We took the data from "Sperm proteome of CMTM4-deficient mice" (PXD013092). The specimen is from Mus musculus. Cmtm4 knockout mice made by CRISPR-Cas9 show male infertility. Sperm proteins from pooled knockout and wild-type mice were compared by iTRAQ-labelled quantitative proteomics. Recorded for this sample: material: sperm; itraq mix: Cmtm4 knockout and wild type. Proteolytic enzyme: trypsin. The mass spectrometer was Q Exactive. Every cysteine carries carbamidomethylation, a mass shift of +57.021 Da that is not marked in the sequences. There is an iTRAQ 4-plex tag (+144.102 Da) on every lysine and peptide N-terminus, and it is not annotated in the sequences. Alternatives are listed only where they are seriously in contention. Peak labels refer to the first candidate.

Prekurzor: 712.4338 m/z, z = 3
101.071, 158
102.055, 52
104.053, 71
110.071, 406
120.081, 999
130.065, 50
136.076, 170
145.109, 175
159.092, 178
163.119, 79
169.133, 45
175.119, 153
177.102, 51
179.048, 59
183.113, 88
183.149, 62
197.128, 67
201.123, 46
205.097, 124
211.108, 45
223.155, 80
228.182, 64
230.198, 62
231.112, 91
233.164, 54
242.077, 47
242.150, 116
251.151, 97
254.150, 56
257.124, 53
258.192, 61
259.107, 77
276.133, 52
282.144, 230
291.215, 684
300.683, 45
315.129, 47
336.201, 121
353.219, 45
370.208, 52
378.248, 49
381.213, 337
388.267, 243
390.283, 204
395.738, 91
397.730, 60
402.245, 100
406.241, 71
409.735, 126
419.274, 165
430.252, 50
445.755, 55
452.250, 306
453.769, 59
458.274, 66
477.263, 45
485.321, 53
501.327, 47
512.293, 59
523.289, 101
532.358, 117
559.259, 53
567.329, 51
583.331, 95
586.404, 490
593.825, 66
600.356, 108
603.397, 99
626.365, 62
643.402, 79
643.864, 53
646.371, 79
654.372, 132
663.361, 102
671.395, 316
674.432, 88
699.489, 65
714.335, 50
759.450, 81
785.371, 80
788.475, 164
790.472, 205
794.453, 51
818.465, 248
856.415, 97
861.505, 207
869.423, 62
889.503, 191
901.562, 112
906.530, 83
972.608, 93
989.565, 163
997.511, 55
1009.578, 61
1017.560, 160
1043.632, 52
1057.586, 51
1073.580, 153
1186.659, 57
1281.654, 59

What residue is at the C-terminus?
K, lysine.

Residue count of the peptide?
It contains 16 residues.

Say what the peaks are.
291.215  y1 +K
390.283  y2 +V
586.404  y4 +PV
699.489  y5 +I
258.192  b1 +I
646.371  b4 +LM[Oxidation]Q
759.450  b5 +L
1073.580  b8 +QAD
1186.659  b9 +I
1009.578  b8-CH4SO
230.198  a1
101.071  imm Q
104.053  imm M
110.071  imm H
145.109  whole tag

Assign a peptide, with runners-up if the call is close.
ILM[Oxidation]QLQADILHIPVVK, 0.99

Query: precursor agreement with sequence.
The theoretical value, m/z 712.4337, yields a relative error of +0.2 ppm.

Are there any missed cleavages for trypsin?
None present.